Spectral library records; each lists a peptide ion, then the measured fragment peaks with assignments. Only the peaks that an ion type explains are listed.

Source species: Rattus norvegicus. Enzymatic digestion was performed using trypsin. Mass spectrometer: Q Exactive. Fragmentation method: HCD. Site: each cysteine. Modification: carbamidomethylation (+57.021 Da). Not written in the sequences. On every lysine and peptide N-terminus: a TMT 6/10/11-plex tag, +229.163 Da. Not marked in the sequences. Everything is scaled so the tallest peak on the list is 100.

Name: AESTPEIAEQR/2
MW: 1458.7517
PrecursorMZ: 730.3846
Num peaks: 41
101.071 5 Imm-Q
112.087 6 Imm-R-17
158.092 9 y1-17
175.119 47 y1
199.107 8 int(TP)
201.087 7 int(AE)
227.102 31 int(PE)
230.170 68 tag ion
273.212 23 a1
286.151 19 y2-17
301.207 31 b1
303.177 77 y2
340.186 16 int(PEI)
402.254 18 a2
411.223 9 int(PEIA)
430.249 43 b2
432.220 5 y3
486.229 5 y4-17
489.285 10 a3
499.271 4 b3-18
503.255 10 y4
517.281 34 b3
540.265 6 int(PEIAE)
590.334 24 a4
599.311 4 y5-17
600.318 19 b4-18
616.340 34 y5
618.329 69 b4
721.376 7 precursor-18^2
816.428 19 a6
825.411 12 y7-17
842.436 46 y7
844.424 100 b6
929.513 12 a7
943.480 11 y8
957.508 27 b7
1028.545 20 b8
1030.515 34 y9
1141.545 5 y10-18
1157.588 14 b9
1159.556 22 y10
How sure: 99%

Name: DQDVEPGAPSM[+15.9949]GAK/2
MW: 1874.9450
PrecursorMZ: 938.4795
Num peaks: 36
226.118 2 int(PGA)
230.170 32 tag ion
317.202 2 a1
345.197 20 b1
376.275 18 y1
445.261 5 a2
447.312 6 y2
473.255 9 b2
504.334 14 y3
560.286 2 a3
587.370 8 y4-64
588.282 80 b3
659.355 9 a4
674.402 4 y5-64
687.350 30 b4
771.455 48 y6-64
788.398 14 a5
798.384 2 b5-18
816.393 69 b5
835.453 9 y6
842.494 3 y7-64
899.515 5 y8-64
906.479 100 precursor-64^2
913.445 3 b6
929.473 3 precursor-18^2
970.466 13 b7
996.566 56 y9-64
1013.508 9 a8
1041.503 23 b8
1060.565 13 y9
1125.608 8 y10-64
1189.608 2 y10
1224.676 8 y11-64
1288.675 2 y11
1436.681 2 b13-64
1467.755 2 y13-64
How sure: 99%

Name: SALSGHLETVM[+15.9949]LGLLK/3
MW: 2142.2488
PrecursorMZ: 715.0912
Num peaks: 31
110.072 88 Imm-H
230.170 33 tag ion
243.134 3 int(LE)
317.202 5 b1
376.276 50 y1
388.238 6 b2
391.721 100 b6^2
448.263 21 b7^2
489.360 32 y2
501.322 10 b3
512.785 45 b8^2
554.304 58 b9-18^2
563.308 20 b9^2
588.355 11 b4
602.444 13 y3
603.837 13 b10-18^2
612.842 3 b10^2
613.340 3 b10^2 13C
627.364 6 b5-18
645.376 64 b5
659.465 50 y4
686.356 6 b11^2
754.438 8 a6
772.549 25 y5
782.435 21 b6
855.586 27 y6-64
895.518 7 b7
919.582 3 y6
954.658 10 y7-64
1024.558 5 b8
1055.697 3 y8-64
How sure: 99%

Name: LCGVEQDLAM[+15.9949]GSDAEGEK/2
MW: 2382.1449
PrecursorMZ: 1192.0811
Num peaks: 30
230.170 100 tag ion
315.259 19 a1
343.254 32 b1
376.276 40 y1
475.290 7 a2
503.285 17 b2
505.318 11 y2
560.307 20 b3
562.340 39 y3
631.379 22 a4
659.374 23 b4
691.382 10 y4
760.422 6 a5
762.419 42 y5
788.417 23 b5
877.447 9 y6
888.476 5 a6
916.474 12 b6
964.471 6 y7
1021.500 16 y8
1031.502 45 b7
1104.539 12 y9-64
1144.590 11 b8
1145.587 14 b8 13C
1175.577 13 y10-64
1215.626 14 b9
1216.624 20 b9 13C
1288.662 13 y11-64
1289.661 15 y11-64 13C
1557.738 6 b13-64
How sure: 99%